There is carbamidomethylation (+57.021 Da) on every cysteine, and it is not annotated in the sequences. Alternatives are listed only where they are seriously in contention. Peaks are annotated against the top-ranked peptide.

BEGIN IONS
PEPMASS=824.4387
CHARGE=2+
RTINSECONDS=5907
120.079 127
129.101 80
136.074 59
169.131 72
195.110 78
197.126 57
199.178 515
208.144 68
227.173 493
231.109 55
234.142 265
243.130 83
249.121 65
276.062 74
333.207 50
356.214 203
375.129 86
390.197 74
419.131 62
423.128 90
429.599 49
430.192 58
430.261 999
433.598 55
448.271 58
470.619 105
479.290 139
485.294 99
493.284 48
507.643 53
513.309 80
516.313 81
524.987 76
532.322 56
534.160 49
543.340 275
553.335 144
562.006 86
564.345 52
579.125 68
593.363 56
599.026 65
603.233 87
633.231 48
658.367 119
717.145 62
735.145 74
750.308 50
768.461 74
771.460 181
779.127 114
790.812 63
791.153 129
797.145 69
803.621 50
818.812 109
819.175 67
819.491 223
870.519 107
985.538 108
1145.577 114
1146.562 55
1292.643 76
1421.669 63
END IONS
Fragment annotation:
  120.079 immonium F
  129.101 y_1-H2O
  169.131 PV-CO internal
  197.126 PV internal
  199.178 a_2
  227.173 b_2
  234.142 y_2
  243.130 LE internal
  276.062 CD internal
  333.207 y_3
  356.214 b_3
  375.129 CDV internal
  390.197 LEF internal
  423.128 FCD internal
  430.261 y_4
  493.284 y_9 2+
  543.340 y_5
  658.367 y_6
  771.460 y_7
  870.519 y_8
  985.538 y_9
  1145.577 y_10
  1292.643 y_11
  1421.669 y_12
First choice: LLEFCDVLDIPVSK
Estimated confidence: near certain, 99%
Chemical formula: C75H122N16O23S
Monoisotopic mass: 1646.8589 Da
Cleavages seen: 11 of 13
Observed mass: 1646.863 Da
Order not shown by the fragments: S13-K14

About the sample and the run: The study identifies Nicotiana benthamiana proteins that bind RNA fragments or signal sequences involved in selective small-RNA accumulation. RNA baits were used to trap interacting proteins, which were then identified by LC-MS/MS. Sample conditions: organism: Nicotiana benthamiana. Protease used: trypsin. Fragmentation by HCD; spectra measured on Orbitrap Exploris 480.